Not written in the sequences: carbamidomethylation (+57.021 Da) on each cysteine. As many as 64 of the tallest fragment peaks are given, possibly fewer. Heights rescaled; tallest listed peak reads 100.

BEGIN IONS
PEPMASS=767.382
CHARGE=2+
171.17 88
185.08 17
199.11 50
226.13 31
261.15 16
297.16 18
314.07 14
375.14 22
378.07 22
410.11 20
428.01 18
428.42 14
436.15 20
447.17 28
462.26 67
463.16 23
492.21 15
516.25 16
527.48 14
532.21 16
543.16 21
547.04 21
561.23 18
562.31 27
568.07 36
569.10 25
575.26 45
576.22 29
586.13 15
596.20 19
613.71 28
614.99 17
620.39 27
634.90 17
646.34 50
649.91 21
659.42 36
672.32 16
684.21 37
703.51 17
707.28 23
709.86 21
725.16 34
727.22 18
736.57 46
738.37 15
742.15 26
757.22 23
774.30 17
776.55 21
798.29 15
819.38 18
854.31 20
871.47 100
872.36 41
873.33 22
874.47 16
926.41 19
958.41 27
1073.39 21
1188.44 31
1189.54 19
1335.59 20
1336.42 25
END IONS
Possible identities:
#1 VVFDDSPQALSNNK (0.99)
PTMs: none
Molecular formula: C66H104N18O24
Calculated monoisotopic mass: 1532.7471 Da
Explained intensity: 43%
Cleavages seen: 11 of 13
From protein: Phosphonates import ATP-binding protein PhnC 2 (phnC2, Q10V16)
Position in protein: 223-236
Species: Trichodesmium erythraeum
Observed mass: 1532.749 Da
Residues the ladder does not order: N13-K14
Fragment matches:
171.17	a2
199.11	b2
261.15	y2
375.14	y3
436.15	y8^2+
462.26	y4
463.16	y4 isotope
575.26	y5
576.22	b5
646.34	y6
659.42	y12-H2O^2+
774.30	y7
871.47	y8
872.36	y8 isotope
958.41	y9
1073.39	y10
1188.44	y11
1189.54	y11 isotope
1335.59	y12

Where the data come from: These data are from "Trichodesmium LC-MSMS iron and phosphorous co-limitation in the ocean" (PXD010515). Origin (species): Trichodesmium erythraeum IMS101. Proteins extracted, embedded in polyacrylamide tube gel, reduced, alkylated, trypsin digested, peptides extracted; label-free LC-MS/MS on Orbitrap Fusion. Conditions of this sample: strain: IMS101. Digestion of the proteins employed trypsin. Source instrument: Orbitrap Fusion. Fragment tolerance: 0.5 m/z.